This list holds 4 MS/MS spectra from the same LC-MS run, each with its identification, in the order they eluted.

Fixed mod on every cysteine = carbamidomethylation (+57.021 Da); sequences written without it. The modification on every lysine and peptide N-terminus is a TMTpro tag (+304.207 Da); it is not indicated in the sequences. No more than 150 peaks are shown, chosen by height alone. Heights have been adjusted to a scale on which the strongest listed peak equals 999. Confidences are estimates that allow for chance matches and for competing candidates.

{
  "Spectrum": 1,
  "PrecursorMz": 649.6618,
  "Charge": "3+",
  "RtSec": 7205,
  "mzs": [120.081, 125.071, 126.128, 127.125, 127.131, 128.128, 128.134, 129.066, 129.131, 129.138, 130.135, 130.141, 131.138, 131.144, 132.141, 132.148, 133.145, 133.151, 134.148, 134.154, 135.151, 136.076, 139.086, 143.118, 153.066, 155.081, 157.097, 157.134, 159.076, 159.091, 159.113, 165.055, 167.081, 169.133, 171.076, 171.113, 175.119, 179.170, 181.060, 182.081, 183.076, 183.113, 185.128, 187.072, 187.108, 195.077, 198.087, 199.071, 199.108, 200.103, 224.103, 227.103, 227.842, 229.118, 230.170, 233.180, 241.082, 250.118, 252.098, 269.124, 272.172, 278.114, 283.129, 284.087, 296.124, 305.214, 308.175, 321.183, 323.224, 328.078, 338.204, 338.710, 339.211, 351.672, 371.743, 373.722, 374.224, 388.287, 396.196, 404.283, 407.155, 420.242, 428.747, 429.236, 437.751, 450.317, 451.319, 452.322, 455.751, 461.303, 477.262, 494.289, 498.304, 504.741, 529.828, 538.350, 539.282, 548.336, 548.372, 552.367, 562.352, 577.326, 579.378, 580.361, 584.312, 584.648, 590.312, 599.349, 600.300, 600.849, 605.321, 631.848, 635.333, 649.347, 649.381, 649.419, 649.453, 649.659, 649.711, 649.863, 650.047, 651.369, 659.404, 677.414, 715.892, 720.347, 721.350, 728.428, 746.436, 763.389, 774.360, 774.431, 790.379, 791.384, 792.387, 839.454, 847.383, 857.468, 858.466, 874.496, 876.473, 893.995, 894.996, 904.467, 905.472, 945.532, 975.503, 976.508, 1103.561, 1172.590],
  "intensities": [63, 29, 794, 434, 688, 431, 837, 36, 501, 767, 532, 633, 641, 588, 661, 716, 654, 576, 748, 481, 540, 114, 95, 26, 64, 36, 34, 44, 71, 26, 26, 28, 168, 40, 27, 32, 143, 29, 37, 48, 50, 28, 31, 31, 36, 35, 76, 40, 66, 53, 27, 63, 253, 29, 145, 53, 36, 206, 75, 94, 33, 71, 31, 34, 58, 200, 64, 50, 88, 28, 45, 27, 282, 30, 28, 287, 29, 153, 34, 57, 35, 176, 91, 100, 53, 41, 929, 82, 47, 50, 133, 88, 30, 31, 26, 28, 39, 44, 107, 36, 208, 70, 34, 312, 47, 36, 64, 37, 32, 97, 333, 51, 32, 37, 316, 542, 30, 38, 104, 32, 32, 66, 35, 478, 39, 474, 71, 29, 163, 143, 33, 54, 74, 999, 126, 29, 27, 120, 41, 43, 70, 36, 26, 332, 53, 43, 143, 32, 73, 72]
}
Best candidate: DGQDAIAQS(ph)PEK
Est. probability: 0.99
Other candidates: none in contention
PTMs: phosphorylation on S9
Matched intensity: 75%
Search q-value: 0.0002
Precursor neutral mass: 1945.964 Da
Residues whose order the peaks leave open: none
Peak identities: 451.319 y(1), 580.361 y(2), 677.414 y(3), 339.211 y(3)^2, 420.242 b(1), 477.262 b(2), 605.321 b(3), 720.347 b(4), 791.384 b(5), 904.467 b(6), 975.503 b(7), 1103.561 b(8), 562.352 y(2)-18, 659.404 y(3)-18, 746.436 y(4)-98, 373.722 y(4)-98^2, 874.496 y(5)-98, 437.751 y(5)-98^2, 945.532 y(6)-98, 774.360 b(5)-17, 1172.590 b(9)-98, 577.326 a(3), 763.389 a(5), 876.473 a(6), 649.659 precursor^3, 157.134 int(AI-28), 159.076 int(DA-28), 185.128 int(AI), 187.072 int(DA), 199.108 int(PE-28), 200.103 int(AQ), 227.103 int(PE), 305.214 tag ion, 126.128 reporter ion, 127.125 reporter ion, 127.131 reporter ion, 128.128 reporter ion, 128.134 reporter ion, 129.131 reporter ion, 129.138 reporter ion, 130.135 reporter ion, 130.141 reporter ion, 131.138 reporter ion, 131.144 reporter ion, 132.141 reporter ion, 132.148 reporter ion, 133.145 reporter ion, 133.151 reporter ion, 134.148 reporter ion, 134.154 reporter ion, 135.151 reporter ion, 374.224 y(4)-98^2+i, 452.322 y(1)+i, 721.350 b(4)+i, 792.387 b(5)+i, 905.472 b(6)+i, 976.508 b(7)+i

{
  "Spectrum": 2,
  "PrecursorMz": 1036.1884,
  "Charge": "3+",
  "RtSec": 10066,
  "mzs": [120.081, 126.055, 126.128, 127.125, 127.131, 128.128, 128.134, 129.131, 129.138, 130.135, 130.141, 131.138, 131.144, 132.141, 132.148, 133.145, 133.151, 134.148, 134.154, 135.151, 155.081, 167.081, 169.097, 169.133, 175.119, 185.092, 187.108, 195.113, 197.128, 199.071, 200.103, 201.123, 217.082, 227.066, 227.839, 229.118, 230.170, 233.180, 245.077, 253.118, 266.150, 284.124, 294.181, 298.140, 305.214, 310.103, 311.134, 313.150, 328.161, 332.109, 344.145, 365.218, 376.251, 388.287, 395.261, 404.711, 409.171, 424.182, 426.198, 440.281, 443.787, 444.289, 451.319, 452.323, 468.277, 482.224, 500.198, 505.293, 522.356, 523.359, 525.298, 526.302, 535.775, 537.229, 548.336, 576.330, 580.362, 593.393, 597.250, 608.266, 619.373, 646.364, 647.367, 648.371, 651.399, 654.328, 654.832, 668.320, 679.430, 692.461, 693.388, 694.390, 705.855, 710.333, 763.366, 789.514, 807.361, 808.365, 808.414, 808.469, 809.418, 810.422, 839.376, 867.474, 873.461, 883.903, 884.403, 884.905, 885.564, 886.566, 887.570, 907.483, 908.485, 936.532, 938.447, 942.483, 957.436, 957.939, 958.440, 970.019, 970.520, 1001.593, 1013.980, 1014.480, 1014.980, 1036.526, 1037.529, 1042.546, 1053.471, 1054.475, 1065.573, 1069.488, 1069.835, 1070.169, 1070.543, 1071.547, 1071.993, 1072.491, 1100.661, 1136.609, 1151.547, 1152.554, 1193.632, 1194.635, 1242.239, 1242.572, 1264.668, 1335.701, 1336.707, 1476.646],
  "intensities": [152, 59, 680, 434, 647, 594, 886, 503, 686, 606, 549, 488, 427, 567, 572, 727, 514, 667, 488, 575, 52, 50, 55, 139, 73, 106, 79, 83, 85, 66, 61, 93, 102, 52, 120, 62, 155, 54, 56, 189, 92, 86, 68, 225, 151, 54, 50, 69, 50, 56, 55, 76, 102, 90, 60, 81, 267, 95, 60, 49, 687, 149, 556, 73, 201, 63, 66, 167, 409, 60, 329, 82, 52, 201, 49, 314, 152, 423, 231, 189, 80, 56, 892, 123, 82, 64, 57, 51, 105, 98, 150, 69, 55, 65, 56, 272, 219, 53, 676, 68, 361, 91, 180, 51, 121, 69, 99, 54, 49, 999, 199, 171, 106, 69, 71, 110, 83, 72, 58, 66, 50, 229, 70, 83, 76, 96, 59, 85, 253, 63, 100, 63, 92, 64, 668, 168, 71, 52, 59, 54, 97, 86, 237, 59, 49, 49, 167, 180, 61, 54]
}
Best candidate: AEAAPES(ph)QPPASEDLEVDPPVAAK
Est. probability: 0.99
Other candidates: none in contention
PTMs: phosphorylation on S7
Matched intensity: 69%
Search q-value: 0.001
Precursor neutral mass: 3105.543 Da
Residues whose order the peaks leave open: P5-E6, S7-Q8, P9-E16
Peak identities: 451.319 y(1), 522.356 y(2), 593.393 y(3), 692.461 y(4), 789.514 y(5), 395.261 y(5)^2, 886.566 y(6), 443.787 y(6)^2, 1001.593 y(7), 1100.661 y(8), 970.019 y(16)^2, 376.251 b(1), 505.293 b(2), 576.330 b(3), 647.367 b(4), 873.461 b(6), 942.483 b(7)-98, 1070.543 b(8)-98, 548.336 a(3), 619.373 a(4), 169.097 int(AP), 169.133 int(PV-28), 195.113 int(PP), 197.128 int(PV), 199.071 int(SE-18), 201.123 int(DL-28), 217.082 int(SE), 227.066 int(ED-18), 229.118 int(DL), 245.077 int(ED), 266.150 int(PPA), 294.181 int(PPV), 298.140 int(APE), 332.109 int(SED), 344.145 int(EVD), 365.218 int(PPVA), 482.224 int(PPASE), 500.198 int(PASED), 597.250 int(PPASED), 305.214 tag ion, 126.128 reporter ion, 127.125 reporter ion, 127.131 reporter ion, 128.128 reporter ion, 128.134 reporter ion, 129.131 reporter ion, 129.138 reporter ion, 130.135 reporter ion, 130.141 reporter ion, 131.138 reporter ion, 131.144 reporter ion, 132.141 reporter ion, 132.148 reporter ion, 133.145 reporter ion, 133.151 reporter ion, 134.148 reporter ion, 134.154 reporter ion, 135.151 reporter ion, 444.289 y(6)^2+i, 452.323 y(1)+i, 523.359 y(2)+i, 648.371 b(4)+i, 887.570 y(6)+i, 970.520 y(16)^2+i, 1071.547 b(8)-98+i

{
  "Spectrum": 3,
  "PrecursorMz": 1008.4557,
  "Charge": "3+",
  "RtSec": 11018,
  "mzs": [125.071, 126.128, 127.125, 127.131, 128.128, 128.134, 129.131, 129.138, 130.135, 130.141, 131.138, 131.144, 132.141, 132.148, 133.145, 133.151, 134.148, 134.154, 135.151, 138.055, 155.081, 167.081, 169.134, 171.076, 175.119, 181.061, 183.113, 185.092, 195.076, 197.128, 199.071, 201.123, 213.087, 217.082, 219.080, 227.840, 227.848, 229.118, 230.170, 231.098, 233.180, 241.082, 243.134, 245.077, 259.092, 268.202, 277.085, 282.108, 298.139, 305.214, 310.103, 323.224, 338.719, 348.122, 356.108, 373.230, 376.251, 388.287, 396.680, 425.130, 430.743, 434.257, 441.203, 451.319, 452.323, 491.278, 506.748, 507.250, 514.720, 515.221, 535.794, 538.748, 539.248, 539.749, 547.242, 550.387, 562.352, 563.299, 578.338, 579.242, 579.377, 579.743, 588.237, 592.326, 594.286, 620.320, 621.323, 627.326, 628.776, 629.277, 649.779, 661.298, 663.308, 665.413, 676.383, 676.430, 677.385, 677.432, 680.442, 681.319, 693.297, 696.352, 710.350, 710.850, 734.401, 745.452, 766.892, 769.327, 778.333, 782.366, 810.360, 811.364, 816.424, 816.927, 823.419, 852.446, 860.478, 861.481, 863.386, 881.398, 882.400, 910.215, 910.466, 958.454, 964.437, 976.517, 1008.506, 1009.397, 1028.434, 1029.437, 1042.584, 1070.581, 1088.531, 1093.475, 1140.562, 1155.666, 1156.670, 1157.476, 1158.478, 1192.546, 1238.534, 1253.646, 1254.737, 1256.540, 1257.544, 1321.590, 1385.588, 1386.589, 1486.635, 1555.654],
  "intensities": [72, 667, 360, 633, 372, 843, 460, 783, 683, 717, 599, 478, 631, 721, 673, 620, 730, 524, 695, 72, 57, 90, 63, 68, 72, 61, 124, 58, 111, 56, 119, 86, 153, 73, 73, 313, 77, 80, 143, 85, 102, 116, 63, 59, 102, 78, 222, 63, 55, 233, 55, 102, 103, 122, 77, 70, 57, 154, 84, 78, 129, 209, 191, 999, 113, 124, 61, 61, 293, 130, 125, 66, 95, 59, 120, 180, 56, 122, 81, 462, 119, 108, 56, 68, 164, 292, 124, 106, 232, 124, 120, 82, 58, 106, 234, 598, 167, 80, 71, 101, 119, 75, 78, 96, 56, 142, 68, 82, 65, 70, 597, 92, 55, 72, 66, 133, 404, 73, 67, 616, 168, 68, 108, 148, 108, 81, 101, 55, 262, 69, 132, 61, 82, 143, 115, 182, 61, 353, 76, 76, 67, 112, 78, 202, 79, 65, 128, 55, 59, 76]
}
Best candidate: ECSEAM(ox)EVETSVIS(ph)IDS(ph)PQK
Est. probability: 0.98
Other candidates: none in contention
PTMs: oxidation on M6, phosphorylation on S14 and phosphorylation on S17
Matched intensity: 70%
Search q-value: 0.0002
Precursor neutral mass: 3022.345 Da
Residues whose order the peaks leave open: S11-I13, S14-I15, D16-S17
Peak identities: 451.319 y(1), 579.377 y(2), 676.430 y(3), 338.719 y(3)^2, 958.454 y(5), 1238.534 y(7), 434.257 b(1), 594.286 b(2), 681.319 b(3), 810.360 b(4), 881.398 b(5), 1028.434 b(6), 1157.476 b(7), 1256.540 b(8), 1385.588 b(9), 1486.635 b(10), 562.352 y(2)-17, 745.452 y(4)-98, 373.230 y(4)-98^2, 860.478 y(5)-98, 430.743 y(5)-98^2, 1140.562 y(7)-98, 1253.646 y(8)-98, 627.326 y(8)-98^2, 663.308 b(3)-18, 863.386 b(5)-18, 964.437 b(6)-64, 1093.475 b(7)-64, 1192.546 b(8)-64, 1321.590 b(9)-64, 1555.654 b(11)-18, 782.366 a(4), 199.071 int(SE-18), 201.123 int(EV-28), 213.087 int(ET-18), 217.082 int(SE), 219.080 int(AM(ox)), 229.118 int(EV), 231.098 int(ET), 277.085 int(M(ox)E), 348.122 int(EAM(ox)), 305.214 tag ion, 126.128 reporter ion, 127.125 reporter ion, 127.131 reporter ion, 128.128 reporter ion, 128.134 reporter ion, 129.131 reporter ion, 129.138 reporter ion, 130.135 reporter ion, 130.141 reporter ion, 131.138 reporter ion, 131.144 reporter ion, 132.141 reporter ion, 132.148 reporter ion, 133.145 reporter ion, 133.151 reporter ion, 134.148 reporter ion, 134.154 reporter ion, 135.151 reporter ion, 452.323 y(1)+i, 677.432 y(3)+i, 811.364 b(4)+i, 861.481 y(5)-98+i, 882.400 b(5)+i, 1029.437 b(6)+i, 1158.478 b(7)+i, 1257.544 b(8)+i, 1386.589 b(9)+i

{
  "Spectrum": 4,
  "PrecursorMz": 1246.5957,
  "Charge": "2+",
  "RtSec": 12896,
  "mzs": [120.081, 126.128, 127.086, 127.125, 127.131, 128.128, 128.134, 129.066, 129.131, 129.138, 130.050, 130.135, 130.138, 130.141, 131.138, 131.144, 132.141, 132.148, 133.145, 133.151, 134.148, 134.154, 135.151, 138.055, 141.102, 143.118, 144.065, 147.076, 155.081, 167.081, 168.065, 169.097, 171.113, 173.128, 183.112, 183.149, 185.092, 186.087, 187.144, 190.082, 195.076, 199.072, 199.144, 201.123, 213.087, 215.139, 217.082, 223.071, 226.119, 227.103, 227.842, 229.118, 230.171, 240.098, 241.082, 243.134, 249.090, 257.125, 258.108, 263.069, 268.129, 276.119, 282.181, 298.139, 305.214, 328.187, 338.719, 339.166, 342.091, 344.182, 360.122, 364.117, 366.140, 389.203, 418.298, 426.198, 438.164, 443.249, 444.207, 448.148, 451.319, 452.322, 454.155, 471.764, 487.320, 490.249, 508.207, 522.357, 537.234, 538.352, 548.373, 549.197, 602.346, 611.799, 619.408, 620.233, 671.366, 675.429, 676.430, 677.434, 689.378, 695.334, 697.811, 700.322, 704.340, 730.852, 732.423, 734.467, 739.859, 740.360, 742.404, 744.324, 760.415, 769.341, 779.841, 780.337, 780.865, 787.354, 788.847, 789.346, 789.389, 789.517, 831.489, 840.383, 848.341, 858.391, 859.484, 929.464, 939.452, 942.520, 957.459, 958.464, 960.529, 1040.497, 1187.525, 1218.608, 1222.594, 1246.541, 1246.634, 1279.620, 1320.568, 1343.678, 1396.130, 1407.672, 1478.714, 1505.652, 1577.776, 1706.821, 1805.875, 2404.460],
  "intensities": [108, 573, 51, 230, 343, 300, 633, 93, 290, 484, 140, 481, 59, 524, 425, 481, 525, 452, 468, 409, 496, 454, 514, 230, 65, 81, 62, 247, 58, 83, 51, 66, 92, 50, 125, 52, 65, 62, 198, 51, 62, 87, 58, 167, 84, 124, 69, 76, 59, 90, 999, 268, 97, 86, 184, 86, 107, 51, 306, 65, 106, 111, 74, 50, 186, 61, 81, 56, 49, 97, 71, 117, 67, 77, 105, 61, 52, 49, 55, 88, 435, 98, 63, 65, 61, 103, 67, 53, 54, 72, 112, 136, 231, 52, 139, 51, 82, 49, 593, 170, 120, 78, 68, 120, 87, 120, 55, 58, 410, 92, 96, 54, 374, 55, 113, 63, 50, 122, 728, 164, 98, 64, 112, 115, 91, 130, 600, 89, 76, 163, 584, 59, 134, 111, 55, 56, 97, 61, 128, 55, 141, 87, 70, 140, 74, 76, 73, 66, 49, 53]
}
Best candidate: IS(ph)DSAVTM(ox)DGQAVEVVTLEQ
Est. probability: 0.99
Other candidates: none in contention
PTMs: phosphorylation on S2 and oxidation on M8
Matched intensity: 56%
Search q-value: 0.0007
Precursor neutral mass: 2491.177 Da
Residues whose order the peaks leave open: S2-D3, T7-D9, G10-Q11, A12-V16
Peak identities: 147.076 y(1), 276.119 y(2), 389.203 y(3), 490.249 y(4), 418.298 b(1), 700.322 b(3), 787.354 b(4), 858.391 b(5), 957.459 b(6), 1320.568 b(9), 1505.652 b(11), 129.066 y(1)-18, 258.108 y(2)-18, 671.366 y(6)-17, 487.320 b(2)-98, 602.346 b(3)-98, 689.378 b(4)-98, 769.341 b(4)-18, 760.415 b(5)-98, 840.383 b(5)-18, 859.484 b(6)-98, 939.452 b(6)-18, 960.529 b(7)-98, 1040.497 b(7)-18, 1187.525 b(8)-18, 1222.594 b(9)-98, 1279.620 b(10)-98, 1407.672 b(11)-98, 1478.714 b(12)-98, 1577.776 b(13)-98, 1706.821 b(14)-98, 1805.875 b(15)-98, 929.464 a(6), 257.125 int(GQA), 328.187 int(VEV), 344.182 int(TLE), 364.117 int(TM(ox)D), 443.249 int(VTLE), 448.148 int(M(ox)DGQ), 305.214 tag ion, 126.128 reporter ion, 127.125 reporter ion, 127.131 reporter ion, 128.128 reporter ion, 128.134 reporter ion, 129.131 reporter ion, 129.138 reporter ion, 130.135 reporter ion, 130.138 reporter ion, 130.141 reporter ion, 131.138 reporter ion, 131.144 reporter ion, 132.141 reporter ion, 132.148 reporter ion, 133.145 reporter ion, 133.151 reporter ion, 134.148 reporter ion, 134.154 reporter ion, 135.151 reporter ion, 958.464 b(6)+i

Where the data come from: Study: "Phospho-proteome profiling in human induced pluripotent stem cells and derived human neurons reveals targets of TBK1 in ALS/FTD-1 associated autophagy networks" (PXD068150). Species of origin: Homo sapiens. Conditions of this sample: method: TMTpro 18-plex, Orbitrap HCD MS2. Cleaved with trypsin. Fragmentation was carried out by HCD.